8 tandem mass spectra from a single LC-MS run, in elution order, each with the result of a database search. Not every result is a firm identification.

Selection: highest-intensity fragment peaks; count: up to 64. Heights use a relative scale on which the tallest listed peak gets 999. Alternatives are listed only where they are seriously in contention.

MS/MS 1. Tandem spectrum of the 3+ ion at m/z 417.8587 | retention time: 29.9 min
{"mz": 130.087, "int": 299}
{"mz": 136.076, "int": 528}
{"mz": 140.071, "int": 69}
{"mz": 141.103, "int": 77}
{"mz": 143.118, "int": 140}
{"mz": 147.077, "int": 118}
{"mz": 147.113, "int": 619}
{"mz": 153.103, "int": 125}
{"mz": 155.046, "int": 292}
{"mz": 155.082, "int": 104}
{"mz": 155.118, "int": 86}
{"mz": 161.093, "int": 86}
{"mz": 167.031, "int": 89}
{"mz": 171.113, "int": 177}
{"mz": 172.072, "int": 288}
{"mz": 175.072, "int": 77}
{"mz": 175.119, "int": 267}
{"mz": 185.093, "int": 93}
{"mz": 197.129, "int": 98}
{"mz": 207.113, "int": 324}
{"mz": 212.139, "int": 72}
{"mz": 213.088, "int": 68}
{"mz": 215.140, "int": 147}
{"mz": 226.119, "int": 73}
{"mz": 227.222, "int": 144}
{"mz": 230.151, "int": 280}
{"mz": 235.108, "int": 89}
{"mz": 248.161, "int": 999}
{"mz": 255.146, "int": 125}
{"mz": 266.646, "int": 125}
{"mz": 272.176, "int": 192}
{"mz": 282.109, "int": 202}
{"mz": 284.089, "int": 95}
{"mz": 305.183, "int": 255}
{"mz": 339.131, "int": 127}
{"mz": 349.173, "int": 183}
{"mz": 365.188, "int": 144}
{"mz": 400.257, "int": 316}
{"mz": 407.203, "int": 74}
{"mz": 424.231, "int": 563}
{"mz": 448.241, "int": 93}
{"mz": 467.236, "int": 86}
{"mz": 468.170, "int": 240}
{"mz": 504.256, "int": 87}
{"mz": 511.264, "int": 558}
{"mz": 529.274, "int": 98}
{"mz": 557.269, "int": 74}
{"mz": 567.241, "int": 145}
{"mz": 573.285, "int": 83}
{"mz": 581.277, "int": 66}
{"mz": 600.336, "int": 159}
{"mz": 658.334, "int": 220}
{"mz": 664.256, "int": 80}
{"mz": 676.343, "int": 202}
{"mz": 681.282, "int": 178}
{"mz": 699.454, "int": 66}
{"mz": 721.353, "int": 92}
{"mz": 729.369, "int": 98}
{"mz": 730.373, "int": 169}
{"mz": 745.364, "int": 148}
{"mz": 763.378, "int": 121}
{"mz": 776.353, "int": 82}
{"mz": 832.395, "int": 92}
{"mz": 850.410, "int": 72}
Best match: GNETSSFSST(-h2o)PR
ID confidence: 0.50
Not ruled out: GNETSSFSS(-h2o)TPR [0.30]; GNETSSFS(-h2o)STPR [0.10]
The peaks do not settle the modification site.
Interpreted peaks under the best match: 155.046 [b2-NH3], 172.072 [b2], 175.119 [y1], 255.146 [y2-NH3], 272.176 [y2], 284.089 [b3-NH3], 424.231 [y4-H2O], 511.264 [y5-H2O], 529.274 [y5], 658.334 [y6-H2O], 676.343 [y6], 745.364 [y7-H2O], 763.378 [y7], 832.395 [y8-H2O], 850.410 [y8]

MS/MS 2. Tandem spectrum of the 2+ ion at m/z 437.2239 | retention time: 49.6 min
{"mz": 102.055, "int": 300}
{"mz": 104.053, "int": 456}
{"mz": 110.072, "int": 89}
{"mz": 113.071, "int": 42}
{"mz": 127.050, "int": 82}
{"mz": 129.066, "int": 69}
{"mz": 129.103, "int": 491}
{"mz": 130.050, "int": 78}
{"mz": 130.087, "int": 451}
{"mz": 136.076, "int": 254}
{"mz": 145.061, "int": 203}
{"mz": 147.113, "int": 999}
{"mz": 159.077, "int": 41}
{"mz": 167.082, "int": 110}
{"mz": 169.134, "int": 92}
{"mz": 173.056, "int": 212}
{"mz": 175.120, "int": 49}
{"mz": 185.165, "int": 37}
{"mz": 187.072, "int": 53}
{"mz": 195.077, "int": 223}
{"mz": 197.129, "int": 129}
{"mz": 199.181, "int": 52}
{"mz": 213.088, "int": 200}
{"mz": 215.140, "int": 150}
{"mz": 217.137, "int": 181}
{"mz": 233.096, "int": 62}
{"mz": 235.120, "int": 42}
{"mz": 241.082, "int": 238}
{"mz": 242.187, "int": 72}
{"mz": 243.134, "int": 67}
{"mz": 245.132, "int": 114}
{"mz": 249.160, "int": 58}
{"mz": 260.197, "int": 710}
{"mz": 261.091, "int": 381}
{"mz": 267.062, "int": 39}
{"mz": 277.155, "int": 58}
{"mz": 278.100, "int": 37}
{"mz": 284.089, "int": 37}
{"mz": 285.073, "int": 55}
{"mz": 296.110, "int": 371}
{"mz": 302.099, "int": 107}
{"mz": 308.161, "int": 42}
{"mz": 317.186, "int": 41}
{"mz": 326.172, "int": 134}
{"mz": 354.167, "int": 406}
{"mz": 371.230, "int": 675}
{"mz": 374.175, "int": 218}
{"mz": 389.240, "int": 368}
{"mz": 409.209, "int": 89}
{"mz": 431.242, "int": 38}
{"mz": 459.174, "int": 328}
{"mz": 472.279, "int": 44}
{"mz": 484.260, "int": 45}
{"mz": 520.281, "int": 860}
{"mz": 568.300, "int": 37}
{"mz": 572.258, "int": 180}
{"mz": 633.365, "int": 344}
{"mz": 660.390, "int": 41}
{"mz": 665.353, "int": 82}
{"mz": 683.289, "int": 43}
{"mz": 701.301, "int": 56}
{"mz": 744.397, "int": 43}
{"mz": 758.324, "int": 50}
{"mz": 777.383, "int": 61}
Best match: EE(-h2o)LMEIK
ID confidence: 0.55
Not ruled out: E(-h2o)ELMEIK [0.35]
The peaks do not settle the modification site.
Interpreted peaks under the best match: 102.055 [a1], 104.053 [M immonium], 129.103 [y1-H2O], 130.087 [y1-NH3], 147.113 [y1], 213.088 [a2], 215.140 [internal EI-CO], 217.137 [internal LM-CO], 233.096 [internal ME-CO], 241.082 [b2], 242.187 [y2-H2O], 243.134 [internal EI], 245.132 [internal LM], 260.197 [y2], 261.091 [internal ME], 317.186 [y5^2], 326.172 [a3], 354.167 [b3], 371.230 [y3-H2O], 374.175 [internal LME], 389.240 [y3], 520.281 [y4], 633.365 [y5], 744.397 [y6]

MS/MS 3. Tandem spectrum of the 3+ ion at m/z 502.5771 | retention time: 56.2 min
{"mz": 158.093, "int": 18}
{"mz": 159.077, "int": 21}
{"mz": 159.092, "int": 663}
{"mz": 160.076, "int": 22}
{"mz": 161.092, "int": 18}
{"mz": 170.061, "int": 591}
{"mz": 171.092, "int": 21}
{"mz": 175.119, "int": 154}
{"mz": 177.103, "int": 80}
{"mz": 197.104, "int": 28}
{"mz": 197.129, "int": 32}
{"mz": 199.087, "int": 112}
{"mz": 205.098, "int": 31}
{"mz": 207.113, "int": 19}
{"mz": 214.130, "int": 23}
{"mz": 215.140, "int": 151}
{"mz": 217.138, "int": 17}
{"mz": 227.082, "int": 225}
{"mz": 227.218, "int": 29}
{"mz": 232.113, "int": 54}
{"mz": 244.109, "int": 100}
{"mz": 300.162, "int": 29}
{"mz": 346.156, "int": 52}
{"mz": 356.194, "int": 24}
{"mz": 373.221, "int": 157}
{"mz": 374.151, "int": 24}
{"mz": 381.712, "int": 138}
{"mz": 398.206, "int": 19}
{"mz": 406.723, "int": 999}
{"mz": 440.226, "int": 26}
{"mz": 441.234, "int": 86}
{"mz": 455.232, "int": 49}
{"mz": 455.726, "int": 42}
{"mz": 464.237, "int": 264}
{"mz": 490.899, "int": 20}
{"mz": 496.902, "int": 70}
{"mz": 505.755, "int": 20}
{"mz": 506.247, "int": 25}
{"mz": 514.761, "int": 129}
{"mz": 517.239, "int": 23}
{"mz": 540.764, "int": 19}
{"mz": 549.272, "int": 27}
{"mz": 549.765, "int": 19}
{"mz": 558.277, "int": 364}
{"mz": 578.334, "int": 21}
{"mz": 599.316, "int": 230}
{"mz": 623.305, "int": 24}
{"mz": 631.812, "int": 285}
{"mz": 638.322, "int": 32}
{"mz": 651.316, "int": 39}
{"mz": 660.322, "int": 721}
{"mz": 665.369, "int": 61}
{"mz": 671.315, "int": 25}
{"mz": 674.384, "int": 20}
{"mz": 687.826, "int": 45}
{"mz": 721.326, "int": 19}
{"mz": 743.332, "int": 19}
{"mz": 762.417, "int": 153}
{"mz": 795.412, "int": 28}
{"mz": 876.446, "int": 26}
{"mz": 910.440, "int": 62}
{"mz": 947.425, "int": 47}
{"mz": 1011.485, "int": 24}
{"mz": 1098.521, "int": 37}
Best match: WGFSTN(deam)GRPEPTR
ID confidence: 0.99
Not ruled out: none in contention
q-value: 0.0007
Interpreted peaks: 158.093 [y1-NH3], 159.092 [W immonium], 175.119 [y1], 177.103 [internal GF-CO], 205.098 [internal GF], 214.130 [internal GR], 244.109 [b2], 300.162 [y5^2], 356.194 [y3-NH3], 373.221 [y3], 398.206 [y7-NH3^2], 406.723 [y7^2], 440.226 [internal GRPE], 455.232 [y8-H2O^2], 455.726 [y8-NH3^2], 464.237 [y8^2], 496.902 [precursor-NH3^3], 505.755 [y9-H2O^2], 506.247 [y9-NH3^2], 514.761 [y9^2], 549.272 [y10-H2O^2], 549.765 [y10-NH3^2], 558.277 [y10^2], 599.316 [y5], 631.812 [y11^2], 651.316 [y12-H2O^2], 660.322 [y12^2], 795.412 [y7-NH3], 910.440 [y8-NH3], 1011.485 [y9-NH3], 1098.521 [y10-NH3]

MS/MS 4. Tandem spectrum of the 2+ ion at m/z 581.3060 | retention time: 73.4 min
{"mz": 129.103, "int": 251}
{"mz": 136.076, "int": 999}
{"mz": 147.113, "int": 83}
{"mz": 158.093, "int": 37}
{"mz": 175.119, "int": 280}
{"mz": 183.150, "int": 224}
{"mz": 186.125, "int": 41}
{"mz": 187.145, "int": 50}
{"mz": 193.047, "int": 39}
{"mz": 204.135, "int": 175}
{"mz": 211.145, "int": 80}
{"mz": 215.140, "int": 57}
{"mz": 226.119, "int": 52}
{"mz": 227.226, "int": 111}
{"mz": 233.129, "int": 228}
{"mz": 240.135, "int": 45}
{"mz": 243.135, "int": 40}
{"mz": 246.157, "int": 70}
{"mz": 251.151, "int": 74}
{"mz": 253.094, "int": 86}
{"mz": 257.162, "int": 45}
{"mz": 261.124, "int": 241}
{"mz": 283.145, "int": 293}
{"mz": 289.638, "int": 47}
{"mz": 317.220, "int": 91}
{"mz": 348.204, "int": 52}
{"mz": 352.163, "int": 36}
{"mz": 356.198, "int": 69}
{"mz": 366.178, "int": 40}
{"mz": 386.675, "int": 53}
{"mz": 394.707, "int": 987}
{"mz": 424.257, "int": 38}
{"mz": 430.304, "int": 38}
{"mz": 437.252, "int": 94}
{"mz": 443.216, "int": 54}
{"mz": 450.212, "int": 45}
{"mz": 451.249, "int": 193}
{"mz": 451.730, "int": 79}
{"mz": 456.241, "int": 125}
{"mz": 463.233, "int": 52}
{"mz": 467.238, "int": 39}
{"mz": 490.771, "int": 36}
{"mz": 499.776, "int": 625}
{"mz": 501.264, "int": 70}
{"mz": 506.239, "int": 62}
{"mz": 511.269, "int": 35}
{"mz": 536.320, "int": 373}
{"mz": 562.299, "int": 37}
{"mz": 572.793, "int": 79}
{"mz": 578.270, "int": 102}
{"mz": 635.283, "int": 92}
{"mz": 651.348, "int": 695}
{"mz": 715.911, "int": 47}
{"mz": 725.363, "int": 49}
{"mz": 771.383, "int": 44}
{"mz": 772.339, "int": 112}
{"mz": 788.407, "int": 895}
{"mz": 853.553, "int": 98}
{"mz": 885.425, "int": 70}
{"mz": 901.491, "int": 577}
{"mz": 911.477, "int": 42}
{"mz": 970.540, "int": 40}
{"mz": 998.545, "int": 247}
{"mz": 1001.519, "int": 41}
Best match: YPLHDVYVR
ID confidence: 0.99
Not ruled out: none in contention
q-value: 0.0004
Interpreted peaks: 136.076 [Y immonium], 158.093 [y1-NH3], 175.119 [y1], 183.150 [internal PL-CO], 211.145 [internal PL], 233.129 [a2], 251.151 [internal LH], 253.094 [internal HD], 257.162 [y2-NH3], 261.124 [b2], 348.204 [internal PLH], 352.163 [internal HDV], 356.198 [b3-H2O], 366.178 [internal LHD], 394.707 [y6^2], 437.252 [y3], 451.249 [y7^2], 463.233 [internal PLHD], 490.771 [y8-H2O^2], 499.776 [y8^2], 511.269 [b4], 536.320 [y4], 562.299 [internal PLHDV], 572.793 [precursor-NH3^2], 651.348 [y5], 725.363 [b6], 771.383 [y6-NH3], 788.407 [y6], 901.491 [y7], 998.545 [y8]

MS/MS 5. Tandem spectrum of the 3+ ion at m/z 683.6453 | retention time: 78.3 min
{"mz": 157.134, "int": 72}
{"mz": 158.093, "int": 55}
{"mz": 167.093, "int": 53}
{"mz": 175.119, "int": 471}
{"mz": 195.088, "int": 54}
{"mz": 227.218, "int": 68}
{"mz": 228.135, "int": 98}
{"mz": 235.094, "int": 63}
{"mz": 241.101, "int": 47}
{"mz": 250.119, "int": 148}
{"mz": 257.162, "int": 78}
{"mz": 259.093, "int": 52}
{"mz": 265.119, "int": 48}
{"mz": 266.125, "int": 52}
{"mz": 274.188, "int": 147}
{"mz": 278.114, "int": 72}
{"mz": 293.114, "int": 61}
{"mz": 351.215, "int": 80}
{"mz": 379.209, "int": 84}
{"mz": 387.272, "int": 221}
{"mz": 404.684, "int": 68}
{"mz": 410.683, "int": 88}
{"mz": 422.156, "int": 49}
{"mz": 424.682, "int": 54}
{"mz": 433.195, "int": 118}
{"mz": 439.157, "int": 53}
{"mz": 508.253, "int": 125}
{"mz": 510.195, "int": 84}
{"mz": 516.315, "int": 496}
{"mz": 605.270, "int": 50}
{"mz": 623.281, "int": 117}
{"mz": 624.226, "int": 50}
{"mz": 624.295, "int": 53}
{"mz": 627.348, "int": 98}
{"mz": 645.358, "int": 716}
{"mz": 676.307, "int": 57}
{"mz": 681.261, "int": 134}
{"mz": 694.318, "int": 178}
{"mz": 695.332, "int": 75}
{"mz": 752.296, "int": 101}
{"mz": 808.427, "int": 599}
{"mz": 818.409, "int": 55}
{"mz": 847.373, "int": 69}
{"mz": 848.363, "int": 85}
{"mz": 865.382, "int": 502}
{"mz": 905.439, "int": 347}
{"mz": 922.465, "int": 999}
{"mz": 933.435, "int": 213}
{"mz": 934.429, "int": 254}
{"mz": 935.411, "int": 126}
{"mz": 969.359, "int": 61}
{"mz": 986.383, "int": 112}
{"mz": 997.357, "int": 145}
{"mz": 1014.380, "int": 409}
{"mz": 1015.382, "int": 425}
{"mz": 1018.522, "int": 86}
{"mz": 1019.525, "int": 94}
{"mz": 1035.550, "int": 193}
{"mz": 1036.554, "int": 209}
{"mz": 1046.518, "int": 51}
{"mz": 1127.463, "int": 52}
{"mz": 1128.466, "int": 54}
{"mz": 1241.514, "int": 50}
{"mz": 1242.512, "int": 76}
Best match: LAGHEDANGC[+45.9877]INYEELVR
ID confidence: 0.90
Not ruled out: none in contention
Interpreted peaks: 157.134 [a2], 158.093 [y1-NH3], 167.093 [internal GH-CO], 175.119 [y1], 195.088 [internal GH], 228.135 [internal IN], 250.119 [internal NY-CO], 257.162 [y2-NH3], 259.093 [internal EE], 265.119 [internal YE-CO], 266.125 [internal AGH], 274.188 [y2], 278.114 [internal NY], 293.114 [internal YE], 351.215 [a4], 379.209 [b4], 387.272 [y3], 404.684 [b8^2], 422.156 [internal YEE], 424.682 [b9-NH3^2], 433.195 [b9^2], 439.157 [internal GHED], 508.253 [b5], 516.315 [y4], 605.270 [b6-H2O], 623.281 [b6], 627.348 [y5-H2O], 645.358 [y5], 676.307 [b7-H2O], 694.318 [b7], 808.427 [y6], 847.373 [b9-H2O], 848.363 [b9-NH3], 865.382 [b9], 905.439 [y7-NH3], 922.465 [y7], 986.383 [a10], 997.357 [b10-NH3], 1014.380 [b10], 1015.382 [b10+i], 1018.522 [y8-NH3], 1019.525 [y8-NH3+i], 1035.550 [y8], 1036.554 [y8+i], 1127.463 [b11], 1128.466 [b11+i], 1241.514 [b12], 1242.512 [b12+i]

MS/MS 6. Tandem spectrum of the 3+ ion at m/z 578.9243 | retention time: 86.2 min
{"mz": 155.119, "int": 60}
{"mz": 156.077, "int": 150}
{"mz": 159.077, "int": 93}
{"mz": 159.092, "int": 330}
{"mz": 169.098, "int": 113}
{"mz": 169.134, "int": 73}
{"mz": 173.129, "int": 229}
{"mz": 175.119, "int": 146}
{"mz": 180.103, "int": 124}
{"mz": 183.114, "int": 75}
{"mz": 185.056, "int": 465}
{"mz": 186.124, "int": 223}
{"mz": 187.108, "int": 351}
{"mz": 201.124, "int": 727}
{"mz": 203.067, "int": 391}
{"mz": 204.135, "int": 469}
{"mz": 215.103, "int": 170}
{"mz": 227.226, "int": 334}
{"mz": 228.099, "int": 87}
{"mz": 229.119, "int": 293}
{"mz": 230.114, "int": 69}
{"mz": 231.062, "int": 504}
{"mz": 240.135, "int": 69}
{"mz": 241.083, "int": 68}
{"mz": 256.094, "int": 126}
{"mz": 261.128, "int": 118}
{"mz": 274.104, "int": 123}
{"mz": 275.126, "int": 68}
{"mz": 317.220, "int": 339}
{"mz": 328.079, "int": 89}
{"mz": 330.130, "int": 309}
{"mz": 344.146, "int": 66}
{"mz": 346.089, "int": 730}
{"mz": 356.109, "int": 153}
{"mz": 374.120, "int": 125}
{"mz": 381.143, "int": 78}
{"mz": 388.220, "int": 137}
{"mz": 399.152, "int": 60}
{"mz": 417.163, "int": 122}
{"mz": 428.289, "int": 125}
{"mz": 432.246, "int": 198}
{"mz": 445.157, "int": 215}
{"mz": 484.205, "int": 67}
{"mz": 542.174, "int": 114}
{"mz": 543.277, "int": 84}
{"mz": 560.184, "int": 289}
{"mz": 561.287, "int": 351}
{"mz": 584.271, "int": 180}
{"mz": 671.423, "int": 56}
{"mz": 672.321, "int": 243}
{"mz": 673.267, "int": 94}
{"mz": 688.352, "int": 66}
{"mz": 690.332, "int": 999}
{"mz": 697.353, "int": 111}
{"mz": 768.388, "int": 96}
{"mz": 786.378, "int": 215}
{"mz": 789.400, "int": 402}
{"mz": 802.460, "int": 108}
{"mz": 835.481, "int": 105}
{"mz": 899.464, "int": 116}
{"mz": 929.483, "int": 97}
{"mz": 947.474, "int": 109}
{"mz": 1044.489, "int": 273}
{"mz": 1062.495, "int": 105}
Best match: DDDVDIDGTVEEDLGK
ID confidence: 0.99
Not ruled out: none in contention
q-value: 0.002
Interpreted peaks: 159.077 [internal GT], 173.129 [internal TV-CO], 183.114 [internal TV-H2O], 186.124 [y2-H2O], 187.108 [y2-NH3], 201.124 [internal TV], 203.067 [a2], 204.135 [y2], 215.103 [internal DV], 229.119 [internal DI], 231.062 [b2], 256.094 [internal DGT-H2O], 274.104 [internal DGT], 317.220 [y3], 328.079 [b3-H2O], 330.130 [internal DDV], 344.146 [internal DID], 346.089 [b3], 356.109 [internal EED-H2O], 374.120 [internal EED], 417.163 [a4], 432.246 [y4], 445.157 [b4], 542.174 [b5-H2O], 543.277 [y5-H2O], 560.184 [b5], 561.287 [y5], 672.321 [y6-H2O], 673.267 [b6], 690.332 [y6], 789.400 [y7], 947.474 [y9], 1044.489 [y10-H2O], 1062.495 [y10]

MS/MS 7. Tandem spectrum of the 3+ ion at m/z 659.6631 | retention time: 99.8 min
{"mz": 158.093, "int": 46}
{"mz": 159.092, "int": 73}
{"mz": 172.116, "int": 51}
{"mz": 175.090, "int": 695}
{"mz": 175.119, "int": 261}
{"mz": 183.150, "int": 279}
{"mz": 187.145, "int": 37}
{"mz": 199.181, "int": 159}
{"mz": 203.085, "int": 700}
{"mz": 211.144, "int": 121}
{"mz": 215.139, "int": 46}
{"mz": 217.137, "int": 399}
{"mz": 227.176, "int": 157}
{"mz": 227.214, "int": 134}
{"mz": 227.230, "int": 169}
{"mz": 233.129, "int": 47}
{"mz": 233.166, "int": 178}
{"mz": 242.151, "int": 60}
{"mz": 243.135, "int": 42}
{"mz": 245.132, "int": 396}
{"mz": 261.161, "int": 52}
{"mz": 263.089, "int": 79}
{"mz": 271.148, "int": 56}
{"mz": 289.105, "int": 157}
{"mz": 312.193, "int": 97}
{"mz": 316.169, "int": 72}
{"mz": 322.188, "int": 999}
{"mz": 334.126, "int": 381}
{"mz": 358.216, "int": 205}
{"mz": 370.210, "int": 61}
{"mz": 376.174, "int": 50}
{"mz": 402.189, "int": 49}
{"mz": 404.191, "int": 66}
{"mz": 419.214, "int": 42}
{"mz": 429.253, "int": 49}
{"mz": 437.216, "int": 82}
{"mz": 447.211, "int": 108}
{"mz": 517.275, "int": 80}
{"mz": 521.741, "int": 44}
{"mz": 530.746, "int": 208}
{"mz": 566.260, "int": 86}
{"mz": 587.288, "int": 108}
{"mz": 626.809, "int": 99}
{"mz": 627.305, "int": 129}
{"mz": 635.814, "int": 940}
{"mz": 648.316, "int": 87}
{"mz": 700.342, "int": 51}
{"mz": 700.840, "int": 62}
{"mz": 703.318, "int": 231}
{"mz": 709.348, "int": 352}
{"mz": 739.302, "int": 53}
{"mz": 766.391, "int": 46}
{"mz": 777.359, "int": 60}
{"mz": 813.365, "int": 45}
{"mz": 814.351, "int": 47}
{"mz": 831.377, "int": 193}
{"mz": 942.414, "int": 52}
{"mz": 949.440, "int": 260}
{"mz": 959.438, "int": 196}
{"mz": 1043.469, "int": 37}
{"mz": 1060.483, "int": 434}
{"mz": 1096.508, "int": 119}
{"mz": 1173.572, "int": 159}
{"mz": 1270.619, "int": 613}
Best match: AMMLLFPLTQQHEDFR
ID confidence: 0.99
Not ruled out: none in contention
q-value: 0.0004
Interpreted peaks: 158.093 [y1-NH3], 175.090 [a2], 175.119 [y1], 183.150 [internal PL-CO], 187.145 [internal LT-CO], 199.181 [internal LL-CO], 203.085 [b2], 211.144 [internal PL], 215.139 [internal LT], 217.137 [internal ML-CO], 227.176 [internal LL], 233.166 [internal LF-CO], 245.132 [internal ML], 261.161 [internal LF], 263.089 [internal MM], 312.193 [internal PLT], 322.188 [y2], 334.126 [b3], 358.216 [internal MLL], 376.174 [internal MML], 419.214 [a4], 437.216 [y3], 447.211 [b4], 521.741 [y8-H2O^2], 530.746 [y8^2], 566.260 [y4], 587.288 [y9^2], 626.809 [y10-H2O^2], 627.305 [y10-NH3^2], 635.814 [y10^2], 700.342 [y11-H2O^2], 700.840 [y11-NH3^2], 703.318 [y5], 709.348 [y11^2], 813.365 [y6-H2O], 814.351 [y6-NH3], 831.377 [y6], 942.414 [y7-NH3], 959.438 [y7], 1060.483 [y8], 1173.572 [y9], 1270.619 [y10]

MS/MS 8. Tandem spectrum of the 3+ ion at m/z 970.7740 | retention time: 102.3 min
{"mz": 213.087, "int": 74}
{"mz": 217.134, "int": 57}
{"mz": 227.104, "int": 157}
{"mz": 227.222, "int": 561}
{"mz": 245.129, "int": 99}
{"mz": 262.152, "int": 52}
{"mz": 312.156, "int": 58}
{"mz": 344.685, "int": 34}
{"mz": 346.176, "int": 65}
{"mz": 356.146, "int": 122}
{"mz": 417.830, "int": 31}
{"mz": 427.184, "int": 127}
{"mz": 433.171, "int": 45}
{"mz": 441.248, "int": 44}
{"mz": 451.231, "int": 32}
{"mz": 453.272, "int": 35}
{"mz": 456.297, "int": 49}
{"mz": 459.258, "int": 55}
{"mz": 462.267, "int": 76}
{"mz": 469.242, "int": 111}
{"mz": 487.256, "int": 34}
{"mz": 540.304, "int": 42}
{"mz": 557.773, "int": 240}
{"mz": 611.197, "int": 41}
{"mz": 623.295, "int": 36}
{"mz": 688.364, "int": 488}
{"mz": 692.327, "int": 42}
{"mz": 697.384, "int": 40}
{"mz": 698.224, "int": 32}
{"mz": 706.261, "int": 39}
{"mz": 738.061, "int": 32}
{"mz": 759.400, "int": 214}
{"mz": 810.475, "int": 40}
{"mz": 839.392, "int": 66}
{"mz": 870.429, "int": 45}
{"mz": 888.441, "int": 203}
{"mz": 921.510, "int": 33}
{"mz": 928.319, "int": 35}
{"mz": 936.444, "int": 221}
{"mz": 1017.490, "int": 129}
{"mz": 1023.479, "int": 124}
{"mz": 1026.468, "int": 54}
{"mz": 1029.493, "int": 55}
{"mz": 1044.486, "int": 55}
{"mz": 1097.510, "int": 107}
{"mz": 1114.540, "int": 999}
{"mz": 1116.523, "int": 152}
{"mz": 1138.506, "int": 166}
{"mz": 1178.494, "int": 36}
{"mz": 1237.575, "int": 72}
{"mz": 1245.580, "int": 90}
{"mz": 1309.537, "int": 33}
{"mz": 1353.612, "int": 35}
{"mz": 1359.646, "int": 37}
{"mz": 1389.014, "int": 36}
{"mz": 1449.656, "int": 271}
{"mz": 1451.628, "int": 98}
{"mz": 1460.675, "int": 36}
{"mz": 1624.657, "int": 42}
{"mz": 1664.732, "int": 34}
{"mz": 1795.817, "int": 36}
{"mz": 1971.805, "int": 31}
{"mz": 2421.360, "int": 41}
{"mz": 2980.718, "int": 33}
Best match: SLGTGAPIIESPYGDGC[+45.9877]MPEEAPESISR picked at isotope +1
ID confidence: 0.90
Not ruled out: none in contention
Interpreted peaks: 227.104 [internal PE], 245.129 [y2-NH3], 262.152 [y2], 344.685 [y6^2], 356.146 [internal PEE], 427.184 [internal PEEA], 433.171 [internal PYGD], 453.272 [internal PIIE], 459.258 [a6], 462.267 [y4], 469.242 [b6-H2O], 487.256 [b6], 540.304 [internal PIIES], 557.773 [y10^2], 623.295 [y11^2], 688.364 [y6], 697.384 [b8], 759.400 [y7], 810.475 [b9], 870.429 [y8-H2O], 888.441 [y8], 921.510 [b10-H2O], 1017.490 [y9], 1097.510 [y10-NH3], 1114.540 [y10], 1245.580 [y11], 1664.732 [b17]

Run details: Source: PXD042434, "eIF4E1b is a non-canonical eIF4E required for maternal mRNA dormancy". The sample was taken from Danio rerio. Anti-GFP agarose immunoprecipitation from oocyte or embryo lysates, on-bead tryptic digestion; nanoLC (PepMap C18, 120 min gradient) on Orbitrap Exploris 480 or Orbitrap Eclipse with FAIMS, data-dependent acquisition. The protease used was trypsin. Fragmentation by HCD.